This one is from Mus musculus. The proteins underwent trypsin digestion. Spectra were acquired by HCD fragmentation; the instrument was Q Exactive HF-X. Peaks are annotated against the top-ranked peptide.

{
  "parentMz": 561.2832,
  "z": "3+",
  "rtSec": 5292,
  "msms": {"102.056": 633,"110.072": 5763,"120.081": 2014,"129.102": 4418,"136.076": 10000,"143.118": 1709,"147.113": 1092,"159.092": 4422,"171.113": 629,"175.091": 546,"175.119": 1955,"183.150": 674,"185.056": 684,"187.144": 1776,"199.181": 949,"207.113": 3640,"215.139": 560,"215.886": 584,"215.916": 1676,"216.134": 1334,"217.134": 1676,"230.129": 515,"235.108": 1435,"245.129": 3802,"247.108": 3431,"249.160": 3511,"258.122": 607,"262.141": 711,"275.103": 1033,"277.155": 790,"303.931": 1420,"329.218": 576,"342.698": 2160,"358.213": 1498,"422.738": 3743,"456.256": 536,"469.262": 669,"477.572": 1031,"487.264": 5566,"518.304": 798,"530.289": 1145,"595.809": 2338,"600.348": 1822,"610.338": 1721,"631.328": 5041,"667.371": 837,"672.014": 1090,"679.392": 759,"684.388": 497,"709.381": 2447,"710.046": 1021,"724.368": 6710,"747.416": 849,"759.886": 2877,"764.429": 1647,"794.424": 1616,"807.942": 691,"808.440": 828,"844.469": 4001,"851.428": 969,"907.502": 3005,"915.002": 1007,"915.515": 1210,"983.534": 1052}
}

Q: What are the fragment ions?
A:
175.12 → y1 +R
684.39 → y5
342.70 → y5^2
530.29 → y8^2 +FLD
595.81 → y9^2 +M
631.33 → y10^2 +A
724.37 → y11^2 +W
759.89 → y12^2 +A
235.11 → b2 +YA
207.11 → a2
120.08 → imm. F
136.08 → imm. Y
159.09 → imm. W

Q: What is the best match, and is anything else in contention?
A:
1. YAWAMFLDRPQQR 0.99
Probable second peptide in the scan: YIPFLPGTGR (2+, m/z 560.81): b2 277.16, y5 487.26, y6 600.35, y7 747.42, y8 844.47